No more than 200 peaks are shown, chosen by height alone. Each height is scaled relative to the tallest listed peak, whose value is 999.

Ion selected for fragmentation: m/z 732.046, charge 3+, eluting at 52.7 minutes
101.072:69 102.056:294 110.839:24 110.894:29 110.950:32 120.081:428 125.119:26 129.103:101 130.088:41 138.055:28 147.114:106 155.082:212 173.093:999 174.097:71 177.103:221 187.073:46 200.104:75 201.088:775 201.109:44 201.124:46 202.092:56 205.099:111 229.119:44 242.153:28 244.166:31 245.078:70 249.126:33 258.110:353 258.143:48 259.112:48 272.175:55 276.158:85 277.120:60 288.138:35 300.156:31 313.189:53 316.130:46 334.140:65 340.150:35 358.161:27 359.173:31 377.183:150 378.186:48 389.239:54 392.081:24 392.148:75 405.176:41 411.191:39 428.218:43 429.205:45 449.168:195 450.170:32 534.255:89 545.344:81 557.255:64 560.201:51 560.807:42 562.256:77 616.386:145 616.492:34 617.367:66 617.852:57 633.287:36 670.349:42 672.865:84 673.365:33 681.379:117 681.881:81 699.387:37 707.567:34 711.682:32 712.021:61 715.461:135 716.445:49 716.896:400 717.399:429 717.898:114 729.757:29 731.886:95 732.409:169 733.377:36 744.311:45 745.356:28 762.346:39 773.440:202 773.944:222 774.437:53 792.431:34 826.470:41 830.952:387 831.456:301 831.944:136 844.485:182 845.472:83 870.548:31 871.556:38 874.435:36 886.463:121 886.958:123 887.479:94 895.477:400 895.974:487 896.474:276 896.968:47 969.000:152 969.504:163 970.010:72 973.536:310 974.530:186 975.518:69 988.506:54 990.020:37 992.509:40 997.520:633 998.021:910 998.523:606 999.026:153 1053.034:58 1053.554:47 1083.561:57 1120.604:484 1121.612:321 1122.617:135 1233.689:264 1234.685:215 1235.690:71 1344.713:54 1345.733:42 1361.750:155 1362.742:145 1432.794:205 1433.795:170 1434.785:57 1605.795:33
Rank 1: AEGFEDIAQLFEEVARIEK (almost certain)
PTMs: none; Molecular formula: C98H152N24O33; Theoretical neutral mass: 2193.0954 Da; Protein's organism: Acididesulfobacillus acetoxydans; Precursor neutral mass: 2193.116 Da; Residues the ladder does not order: A1-E2, E13-V14
Explained peaks: [(147.114, "y1"), (276.158, "y2"), (389.239, "y3"), (545.344, "y4"), (616.386, "y5"), (844.485, "y7"), (973.536, "y8"), (1120.604, "y9"), (560.807, "y9++"), (1233.689, "y10"), (1361.750, "y11"), (681.379, "y11++"), (1432.794, "y12"), (716.896, "y12++"), (773.440, "y13++"), (830.952, "y14++"), (895.477, "y15++"), (969.000, "y16++"), (997.520, "y17++"), (201.088, "b2"), (258.110, "b3"), (405.176, "b4"), (129.103, "y1-H2O"), (130.088, "y1-NH3"), (258.143, "y2-H2O"), (1344.713, "y11-NH3"), (672.865, "y11-NH3++"), (886.463, "y15-H2O++"), (988.506, "y17-H2O++"), (1053.034, "y18-H2O++"), (173.093, "a2"), (377.183, "a4"), (177.103, "int. GF-CO"), (187.073, "int. EG"), (200.104, "int. AQ"), (201.124, "int. DI-CO"), (205.099, "int. GF"), (229.119, "int. DI"), (242.153, "int. QL"), (245.078, "int. ED"), (249.126, "int. FE-CO"), (277.120, "int. FE"), (300.156, "int. DIA"), (313.189, "int. IAQ"), (316.130, "int. EGF-H2O"), (334.140, "int. EGF"), (340.150, "int. EDI-H2O"), (358.161, "int. EDI"), (392.148, "int. FED"), (428.218, "int. DIAQ"), (449.168, "int. GFED"), (101.072, "imm Q"), (102.056, "imm E"), (120.081, "imm F"), (174.097, "a2 M+1"), (202.092, "b2 M+1"), (259.112, "b3 M+1"), (378.186, "a4 M+1"), (450.170, "int. GFED M+1"), (673.365, "y11-NH3++ M+1"), (681.881, "y11++ M+1"), (717.399, "y12++ M+1"), (717.898, "y12++ M+2"), (773.944, "y13++ M+1"), (831.456, "y14++ M+1"), (886.958, "y15-H2O++ M+1"), (895.974, "y15++ M+1"), (896.474, "y15++ M+2"), (896.968, "y15++ M+3"), (969.504, "y16++ M+1"), (970.010, "y16++ M+2"), (998.021, "y17++ M+1"), (998.523, "y17++ M+2"), (999.026, "y17++ M+3"), (1121.612, "y9 M+1"), (1122.617, "y9 M+2"), (1234.685, "y10 M+1"), (1235.690, "y10 M+2"), (1362.742, "y11 M+1"), (1433.795, "y12 M+1")]

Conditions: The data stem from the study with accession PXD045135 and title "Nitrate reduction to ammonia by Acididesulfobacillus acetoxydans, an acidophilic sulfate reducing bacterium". The sample under study is from Acididesulfobacillus acetoxydans. Sample conditions: strain: DSM 29876; material: cells; medium: anoxic basal medium with glycerol and yeast extract; time: mid-exponential phase; treatment: nitrate as electron acceptor (20 mM nitrate). The sample was digested using trypsin. Setup: Orbitrap Exploris 480, HCD.